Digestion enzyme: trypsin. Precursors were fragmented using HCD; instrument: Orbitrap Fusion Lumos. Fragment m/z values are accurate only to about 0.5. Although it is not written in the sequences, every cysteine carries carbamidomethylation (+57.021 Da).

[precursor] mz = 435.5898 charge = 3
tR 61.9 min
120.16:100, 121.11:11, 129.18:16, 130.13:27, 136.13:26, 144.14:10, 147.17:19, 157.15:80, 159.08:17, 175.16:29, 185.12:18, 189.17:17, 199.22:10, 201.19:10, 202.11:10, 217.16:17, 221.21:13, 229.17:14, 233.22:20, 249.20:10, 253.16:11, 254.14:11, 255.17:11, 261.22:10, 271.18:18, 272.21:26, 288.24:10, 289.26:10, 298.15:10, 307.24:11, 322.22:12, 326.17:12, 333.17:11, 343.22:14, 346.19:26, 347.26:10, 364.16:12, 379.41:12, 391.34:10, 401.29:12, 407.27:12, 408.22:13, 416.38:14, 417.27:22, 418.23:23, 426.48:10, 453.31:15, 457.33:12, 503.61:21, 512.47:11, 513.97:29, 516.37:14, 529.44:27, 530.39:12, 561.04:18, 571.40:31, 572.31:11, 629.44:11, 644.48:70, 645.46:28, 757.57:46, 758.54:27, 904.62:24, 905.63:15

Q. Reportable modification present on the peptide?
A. None to report.

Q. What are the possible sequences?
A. ALDTFIDLLRK
Confidence: 0.99

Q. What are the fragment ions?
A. 120.16 F immonium; 129.18 y1-H2O; 130.13 y1-NH3; 147.17 y1; 157.15 a2; 185.12 b2; 272.21 a3; 379.41 y6^2; 401.29 b4; 416.38 y3; 503.61 y8^2; 529.44 y4; 530.39 y4+i; 561.04 y9^2; 644.48 y5; 645.46 y5+i; 757.57 y6; 758.54 y6+i; 904.62 y7; 905.63 y7+i

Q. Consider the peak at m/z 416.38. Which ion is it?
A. The signal at m/z 416.38 corresponds to y3, namely the last 3 residues (LRK), charge 1+.

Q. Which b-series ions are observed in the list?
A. b2 and b4.

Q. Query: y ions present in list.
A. y1, y3, y4, y5, y6, y7, y8 and y9.